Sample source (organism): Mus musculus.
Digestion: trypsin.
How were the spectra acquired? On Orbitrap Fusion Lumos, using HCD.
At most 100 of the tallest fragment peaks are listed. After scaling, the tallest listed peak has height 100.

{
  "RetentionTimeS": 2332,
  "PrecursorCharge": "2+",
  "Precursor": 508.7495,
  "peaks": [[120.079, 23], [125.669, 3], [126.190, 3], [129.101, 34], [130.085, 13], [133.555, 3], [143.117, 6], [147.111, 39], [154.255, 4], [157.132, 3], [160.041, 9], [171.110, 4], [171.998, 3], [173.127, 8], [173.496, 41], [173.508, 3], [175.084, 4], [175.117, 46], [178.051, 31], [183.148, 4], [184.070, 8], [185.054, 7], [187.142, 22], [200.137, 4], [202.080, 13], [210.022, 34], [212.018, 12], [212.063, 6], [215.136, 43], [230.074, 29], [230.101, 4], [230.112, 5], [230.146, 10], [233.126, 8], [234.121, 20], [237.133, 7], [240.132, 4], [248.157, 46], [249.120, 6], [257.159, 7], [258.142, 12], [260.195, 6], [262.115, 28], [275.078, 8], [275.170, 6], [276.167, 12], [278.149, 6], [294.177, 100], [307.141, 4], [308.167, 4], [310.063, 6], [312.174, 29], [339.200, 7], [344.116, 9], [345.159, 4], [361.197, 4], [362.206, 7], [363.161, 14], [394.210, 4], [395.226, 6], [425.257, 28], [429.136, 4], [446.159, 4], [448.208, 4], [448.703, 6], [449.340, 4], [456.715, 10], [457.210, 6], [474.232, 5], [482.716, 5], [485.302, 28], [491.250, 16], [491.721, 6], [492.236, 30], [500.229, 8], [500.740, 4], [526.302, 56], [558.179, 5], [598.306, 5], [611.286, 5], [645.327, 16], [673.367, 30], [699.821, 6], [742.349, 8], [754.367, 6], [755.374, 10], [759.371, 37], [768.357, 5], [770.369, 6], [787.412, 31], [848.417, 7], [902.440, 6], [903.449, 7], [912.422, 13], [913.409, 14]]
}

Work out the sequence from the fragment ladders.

The neutral mass is 1015.484 Da for the 2+ precursor at m/z 508.7495.

Start at 19.018 (water plus a proton) and follow the y series from the C-terminus:
y1 175.117: +156.099 = R
y2 312.174: +137.057 = H
y3 425.257: +113.083 = L/I
y4 526.302: +101.045 = T
y5 673.367: +147.065 = F
y6 787.412: +114.045 = N
y7 902.440: +115.028 = D
From the last y ion up to MH+: 114.05 = N

b ladder, starting at 1.007 for a proton, read from the N-terminus:
b2 230.074: +229.067 = a gap that could be D + N
b3 344.116: +114.042 = N

This spectrum was matched to NDNFTIHR, which has a computed mass of 1015.484 Da. The steps do not tell L from I, so the letters chosen there are not shown by the ladders.

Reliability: confident
Fragment matches: 120.079 imm. F, 175.117 y1, 202.080 a2, 212.063 b2-18, 230.074 b2, 312.174 y2, 344.116 b3, 363.161 internal-NFT, 394.210 y6^2, 425.257 y3, 500.229 p-17^2, 526.302 y4, 673.367 y5, 787.412 y6, 902.440 y7